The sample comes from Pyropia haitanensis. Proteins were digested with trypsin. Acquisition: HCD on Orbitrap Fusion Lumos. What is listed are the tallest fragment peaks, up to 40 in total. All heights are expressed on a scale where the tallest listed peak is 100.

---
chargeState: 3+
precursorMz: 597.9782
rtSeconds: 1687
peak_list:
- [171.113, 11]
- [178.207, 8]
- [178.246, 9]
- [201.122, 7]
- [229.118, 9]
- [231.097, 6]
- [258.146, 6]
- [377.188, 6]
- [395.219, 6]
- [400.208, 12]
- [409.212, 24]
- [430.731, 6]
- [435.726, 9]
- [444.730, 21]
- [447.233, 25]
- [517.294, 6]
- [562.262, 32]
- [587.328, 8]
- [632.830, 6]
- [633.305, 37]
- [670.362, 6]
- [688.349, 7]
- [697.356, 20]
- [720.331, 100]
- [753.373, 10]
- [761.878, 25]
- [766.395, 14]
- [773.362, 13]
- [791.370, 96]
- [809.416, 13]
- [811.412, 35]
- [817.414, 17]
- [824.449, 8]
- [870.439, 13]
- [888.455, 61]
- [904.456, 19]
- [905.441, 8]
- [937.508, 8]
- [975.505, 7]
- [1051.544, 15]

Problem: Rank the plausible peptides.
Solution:
#1 GIVEENVNKYEELQK 0.99

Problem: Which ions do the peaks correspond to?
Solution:
171.11 b2
258.15 y2-NH3
517.29 y4
632.83 y10^2+
688.35 y11-H2O^2+
697.36 y11^2+
753.37 y12-NH3^2+
761.88 y12^2+
809.42 y6
811.41 y13^2+
937.51 y7
1051.54 y8
Apparently also in the isolation window: M(ox)KTPITEAIASADSQGR [z=3] - b3 377.19, y4 447.23, y5 562.26, b5 587.33, y7 720.33, y8 791.37, b7 817.41, b8 888.46, y9 904.46